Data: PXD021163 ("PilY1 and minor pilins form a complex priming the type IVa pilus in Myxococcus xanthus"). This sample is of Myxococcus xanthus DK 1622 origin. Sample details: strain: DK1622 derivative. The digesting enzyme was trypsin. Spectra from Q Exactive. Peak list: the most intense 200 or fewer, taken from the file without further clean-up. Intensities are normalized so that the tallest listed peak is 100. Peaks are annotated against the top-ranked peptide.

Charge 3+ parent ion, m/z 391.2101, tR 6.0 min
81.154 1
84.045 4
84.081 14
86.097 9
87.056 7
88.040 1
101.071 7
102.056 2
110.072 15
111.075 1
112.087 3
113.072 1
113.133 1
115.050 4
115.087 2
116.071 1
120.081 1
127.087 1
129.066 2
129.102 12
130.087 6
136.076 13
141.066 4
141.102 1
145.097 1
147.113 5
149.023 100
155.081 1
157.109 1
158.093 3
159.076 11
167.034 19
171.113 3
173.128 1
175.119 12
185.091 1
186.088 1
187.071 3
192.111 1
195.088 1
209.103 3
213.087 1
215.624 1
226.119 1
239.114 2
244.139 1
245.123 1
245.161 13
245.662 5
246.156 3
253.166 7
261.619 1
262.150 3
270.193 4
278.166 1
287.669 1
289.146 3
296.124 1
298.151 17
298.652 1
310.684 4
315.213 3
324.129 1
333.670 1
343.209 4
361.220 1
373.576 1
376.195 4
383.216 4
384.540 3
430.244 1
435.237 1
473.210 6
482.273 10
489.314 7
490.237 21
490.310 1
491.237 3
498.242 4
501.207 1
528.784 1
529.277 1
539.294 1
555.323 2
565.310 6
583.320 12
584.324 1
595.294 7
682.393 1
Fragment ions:
- y1, 175.12
- y2, 262.15
- y3, 376.20
- y4, 490.24
- b2, 270.19
- b4, 482.27
- b5, 583.32
- b6, 682.39
- y1-18, 157.11
- y1-17, 158.09
- y2-18, 244.14
- y2-17, 245.12
- y4-17, 473.21
- b2-17, 253.17
- b2-17^2, 127.09
- b5-18, 565.31
- a5, 555.32
- immonium L/I, 86.10
- immonium N, 87.06
- immonium D, 88.04
- immonium R-17, 112.09
- y4+i, 491.24
- b5+i, 584.32
Best match: LRPDTVNNSR, 99%
Formula: C47H82N18O17
Monoisotopic mass: 1170.6105 Da
Precursor error: -1.8 ppm
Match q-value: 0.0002
Source protein: Signal recognition particle protein (ffh, Q1D2W0)
Organism: Myxococcus xanthus
Stretches of unproven order: L1-R2, P3-D4